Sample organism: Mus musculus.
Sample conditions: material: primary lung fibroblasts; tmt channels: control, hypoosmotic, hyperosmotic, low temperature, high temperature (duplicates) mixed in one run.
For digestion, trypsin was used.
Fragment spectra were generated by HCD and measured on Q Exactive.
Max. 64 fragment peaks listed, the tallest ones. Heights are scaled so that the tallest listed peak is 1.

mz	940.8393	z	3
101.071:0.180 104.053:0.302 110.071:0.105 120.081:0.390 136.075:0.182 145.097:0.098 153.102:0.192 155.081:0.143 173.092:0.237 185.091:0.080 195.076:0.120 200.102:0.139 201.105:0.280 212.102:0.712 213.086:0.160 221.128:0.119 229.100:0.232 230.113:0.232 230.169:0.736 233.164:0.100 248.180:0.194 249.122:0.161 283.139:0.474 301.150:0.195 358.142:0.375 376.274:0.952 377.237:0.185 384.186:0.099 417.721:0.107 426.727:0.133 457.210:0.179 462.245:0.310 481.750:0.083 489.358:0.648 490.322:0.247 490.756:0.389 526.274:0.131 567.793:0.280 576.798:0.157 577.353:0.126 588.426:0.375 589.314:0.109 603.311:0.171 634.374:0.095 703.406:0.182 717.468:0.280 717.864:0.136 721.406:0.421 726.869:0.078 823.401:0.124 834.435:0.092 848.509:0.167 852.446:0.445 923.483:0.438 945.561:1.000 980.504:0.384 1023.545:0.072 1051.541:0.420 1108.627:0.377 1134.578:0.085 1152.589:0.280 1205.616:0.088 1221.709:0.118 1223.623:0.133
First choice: [+229.1629]-FISGSMAGATAQTFIYPMEVLK[+229.1629] (near certain, 99%)
Mods: a TMT 6/10/11-plex tag on the N-terminus and a TMT 6/10/11-plex tag on K22; Molecular formula: C124[13C]8H208N26[15N]2O35S2; Intensity explained: 79%; Bonds covered: 19 of 21; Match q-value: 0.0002; Protein match: Mitochondrial adenyl nucleotide antiporter SLC25A24 (Slc25a24, Q8BMD8); Organism: Mus musculus; Observed mass: 2819.496 Da; Order not shown by the fragments: Q12-F14
Identified fragments: Q immonium (101.071), M immonium (104.053), F immonium (120.081), Y immonium (136.075), internal AT-CO (145.097), internal AT-H2O (155.081), internal AT (173.092), internal AQ (200.102), internal PM-CO (201.105), internal QT-H2O (212.102), internal TF-CO (221.128), internal PM (229.100), internal QT (230.113), intact tag (230.169), internal TF (249.122), internal TAQ-H2O (283.139), internal TAQ (301.150), internal PME (358.142), y1 (376.274), b1 (377.237), internal PMEV (457.210), y2 (489.358), b2 (490.322), b3 (577.353), y3 (588.426), b4 (634.374), y4 (717.468), b5 (721.406), b6-H2O (834.435), y5 (848.509), b6 (852.446), b7 (923.483), y6 (945.561), b8 (980.504), a9 (1023.545), b9 (1051.541), y7 (1108.627), b10-H2O (1134.578), b10 (1152.589), b11-H2O (1205.616), y8 (1221.709), b11 (1223.623)